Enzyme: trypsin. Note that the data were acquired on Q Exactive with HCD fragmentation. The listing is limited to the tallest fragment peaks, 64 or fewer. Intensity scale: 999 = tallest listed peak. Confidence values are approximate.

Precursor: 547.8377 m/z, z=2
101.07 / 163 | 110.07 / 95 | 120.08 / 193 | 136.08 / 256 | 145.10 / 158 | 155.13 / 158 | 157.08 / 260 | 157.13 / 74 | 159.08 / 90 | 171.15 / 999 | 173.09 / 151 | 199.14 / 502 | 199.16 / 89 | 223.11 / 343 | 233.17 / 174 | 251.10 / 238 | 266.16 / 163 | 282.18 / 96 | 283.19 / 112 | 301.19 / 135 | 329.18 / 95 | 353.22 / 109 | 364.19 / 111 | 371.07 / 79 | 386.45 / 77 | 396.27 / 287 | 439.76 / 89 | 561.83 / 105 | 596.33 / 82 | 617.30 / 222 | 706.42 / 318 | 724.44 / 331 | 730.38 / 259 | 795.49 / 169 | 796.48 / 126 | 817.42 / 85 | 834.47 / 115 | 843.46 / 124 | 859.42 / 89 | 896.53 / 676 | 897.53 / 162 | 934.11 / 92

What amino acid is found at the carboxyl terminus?
Lysine, i.e. K.

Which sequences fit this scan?
  VVTAGSAILQK[Label:13C(6)15N(2)] 0.99

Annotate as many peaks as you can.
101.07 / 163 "imm(Q)" | 110.07 / 95 "?" | 120.08 / 193 "?" | 136.08 / 256 "?" | 145.10 / 158 "int(TA-CO)" | 155.13 / 158 "y1" | 157.08 / 260 "?" | 157.13 / 74 "?" | 159.08 / 90 "int(SA)" | 171.15 / 999 "a2" | 173.09 / 151 "int(TA)" | 199.14 / 502 "b2" | 199.16 / 89 "?" | 223.11 / 343 "?" | 233.17 / 174 "?" | 251.10 / 238 "?" | 266.16 / 163 "y2-NH3" | 282.18 / 96 "b3-H2O" | 283.19 / 112 "y2" | 301.19 / 135 "?" | 329.18 / 95 "int(VTAG)" | 353.22 / 109 "b4-H2O" | 364.19 / 111 "?" | 371.07 / 79 "?" | 386.45 / 77 "?" | 396.27 / 287 "y3" | 439.76 / 89 "y9-H2O++" | 561.83 / 105 "?" | 596.33 / 82 "?" | 617.30 / 222 "?" | 706.42 / 318 "?" | 724.44 / 331 "y7" | 730.38 / 259 "?" | 795.49 / 169 "y8" | 796.48 / 126 "?" | 817.42 / 85 "?" | 834.47 / 115 "?" | 843.46 / 124 "?" | 859.42 / 89 "?" | 896.53 / 676 "y9" | 897.53 / 162 "?" | 934.11 / 92 "?"

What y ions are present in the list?
y1, y2, y3, y7, y8 and y9.

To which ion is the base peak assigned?
The identity of the m/z 171.15 peak is a2: the first 2 residues (VV), charge 1+, minus CO.